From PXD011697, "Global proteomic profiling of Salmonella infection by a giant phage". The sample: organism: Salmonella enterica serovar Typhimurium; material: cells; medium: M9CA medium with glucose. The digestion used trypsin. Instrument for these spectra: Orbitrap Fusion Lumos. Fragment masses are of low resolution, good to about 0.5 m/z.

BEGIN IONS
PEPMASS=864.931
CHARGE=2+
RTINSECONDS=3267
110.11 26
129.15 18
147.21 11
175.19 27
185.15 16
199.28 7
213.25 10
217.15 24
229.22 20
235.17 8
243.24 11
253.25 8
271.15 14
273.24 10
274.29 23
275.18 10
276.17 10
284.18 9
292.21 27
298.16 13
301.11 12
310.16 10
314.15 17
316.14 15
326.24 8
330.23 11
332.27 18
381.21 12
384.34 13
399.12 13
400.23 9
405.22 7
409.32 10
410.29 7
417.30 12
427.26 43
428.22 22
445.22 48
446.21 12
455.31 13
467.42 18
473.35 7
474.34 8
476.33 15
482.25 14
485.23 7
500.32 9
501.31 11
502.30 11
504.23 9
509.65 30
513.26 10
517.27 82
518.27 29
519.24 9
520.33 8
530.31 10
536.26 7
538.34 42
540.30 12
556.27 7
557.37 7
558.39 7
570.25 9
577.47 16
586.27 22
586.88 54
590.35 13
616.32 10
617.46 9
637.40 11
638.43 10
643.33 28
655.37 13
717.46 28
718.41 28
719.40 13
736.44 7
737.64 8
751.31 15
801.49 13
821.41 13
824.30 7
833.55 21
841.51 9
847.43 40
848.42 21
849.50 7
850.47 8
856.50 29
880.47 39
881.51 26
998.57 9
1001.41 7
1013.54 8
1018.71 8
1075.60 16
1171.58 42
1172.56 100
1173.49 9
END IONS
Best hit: LDSELPGHYTVPTGSR
Estimated confidence: high
Other candidates: none in contention
Matched intensity: 32%
Cleavages seen: 10 of 15
Residues whose order the peaks leave open: L1-D2, G7-H8, P12-S15
Fragment matches: 175.19 y1, 517.27 y5, 616.32 y6, 717.46 y7, 880.47 y8, 1171.58 y11, 586.27 y11++, 229.22 b2, 316.14 b3, 445.22 b4, 558.39 b5, 655.37 b6, 298.16 b3-H2O, 427.26 b4-H2O, 540.30 b5-H2O, 637.40 b6-H2O, 417.30 a4, 530.31 a5, 110.11 H immonium, 446.21 b4 13C, 518.27 y5 13C, 881.51 y8 13C